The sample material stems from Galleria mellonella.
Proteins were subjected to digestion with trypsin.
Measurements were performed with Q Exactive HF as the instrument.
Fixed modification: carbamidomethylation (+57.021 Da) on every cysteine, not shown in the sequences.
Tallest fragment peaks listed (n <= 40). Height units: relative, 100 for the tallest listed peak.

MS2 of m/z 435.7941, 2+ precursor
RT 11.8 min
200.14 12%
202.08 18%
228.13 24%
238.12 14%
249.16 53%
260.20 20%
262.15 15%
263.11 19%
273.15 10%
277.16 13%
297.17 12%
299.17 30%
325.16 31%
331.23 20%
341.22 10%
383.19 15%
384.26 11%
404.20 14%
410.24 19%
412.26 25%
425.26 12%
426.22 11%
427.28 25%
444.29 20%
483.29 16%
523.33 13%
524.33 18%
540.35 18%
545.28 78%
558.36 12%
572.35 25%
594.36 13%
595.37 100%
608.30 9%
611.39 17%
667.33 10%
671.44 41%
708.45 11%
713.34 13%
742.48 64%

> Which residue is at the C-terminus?
That is lysine (K).

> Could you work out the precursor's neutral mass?
869.574 Da. Working: subtract the proton mass 1.00728 from the m/z, then multiply by 2.

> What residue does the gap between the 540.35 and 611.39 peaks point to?
Difference 71.04, in line with alanine (A) (residue mass 71.04).

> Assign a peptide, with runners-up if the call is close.
KALNIALK - confident, 99%

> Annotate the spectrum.
y2 +LK: 260.20
y3 +A: 331.23
y5 +NI: 558.36
y6 +L: 671.44
y7 +A: 742.48
b2 +KA: 200.14
b5 +LNI: 540.35
b6 +A: 611.39
b4-NH3: 410.24
b5-NH3: 523.33
b6-NH3: 594.36
p-NH3 2+: 427.28
int ALN: 299.17
int LNI: 341.22
int ALNI: 412.26

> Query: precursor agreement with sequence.
The theoretical value, m/z 435.7922, yields a relative error of +4.4 ppm.

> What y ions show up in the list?
y2, y3, y5, y6 and y7.

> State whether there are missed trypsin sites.
n = 1; after K1.